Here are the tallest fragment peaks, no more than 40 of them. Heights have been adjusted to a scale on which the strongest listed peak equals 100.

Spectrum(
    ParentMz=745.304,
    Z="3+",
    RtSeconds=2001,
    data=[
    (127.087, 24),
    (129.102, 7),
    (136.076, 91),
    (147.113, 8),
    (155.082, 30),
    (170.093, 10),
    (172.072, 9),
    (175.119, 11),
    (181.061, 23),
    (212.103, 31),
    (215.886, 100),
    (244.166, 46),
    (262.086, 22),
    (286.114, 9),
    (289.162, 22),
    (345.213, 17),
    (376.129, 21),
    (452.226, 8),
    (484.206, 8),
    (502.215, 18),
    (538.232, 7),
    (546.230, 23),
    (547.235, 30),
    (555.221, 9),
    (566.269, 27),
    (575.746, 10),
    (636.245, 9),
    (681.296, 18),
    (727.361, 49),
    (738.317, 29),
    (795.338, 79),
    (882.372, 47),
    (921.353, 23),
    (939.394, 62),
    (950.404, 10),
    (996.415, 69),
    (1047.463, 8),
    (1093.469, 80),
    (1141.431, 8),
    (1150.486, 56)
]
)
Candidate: NM(+15.99)GGPYGGGNYGPGGSGGS(+27.99)GGYGGR
Confidence: good
Modified residues: oxidation on M2 and formylation on S19
Formula: C91H128N30O35S
Monoisotopic mass: 2232.8879 Da
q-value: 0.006
Observed mass: 2232.890 Da
Peak annotations: 127.09 [GP-28 internal], 136.08 [imm. Y], 155.08 [GP internal], 172.07 [GN internal], 175.12 [y1], 212.10 [GGP internal], 262.09 [b2], 286.11 [GGGN internal], 289.16 [y3], 376.13 [b4], 452.23 [y4], 538.23 [y13-18^2], 546.23 [PYGGGN internal], 547.24 [y13^2], 566.27 [y6], 575.75 [y14^2], 636.25 [b6], 681.30 [y7], 738.32 [y8], 795.34 [y9], 882.37 [y10], 921.35 [b10], 939.39 [y11], 996.42 [y12], 1093.47 [y13], 1141.43 [b12], 1150.49 [y14]

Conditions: Conditions of this sample: material: SDS-PAGE gel band of immunoprecipitate; treatment: immunoprecipitation with monoclonal antibody; extract: antibody pull-down, in-gel digest. Proteolytic enzyme: trypsin. Frag. method: HCD.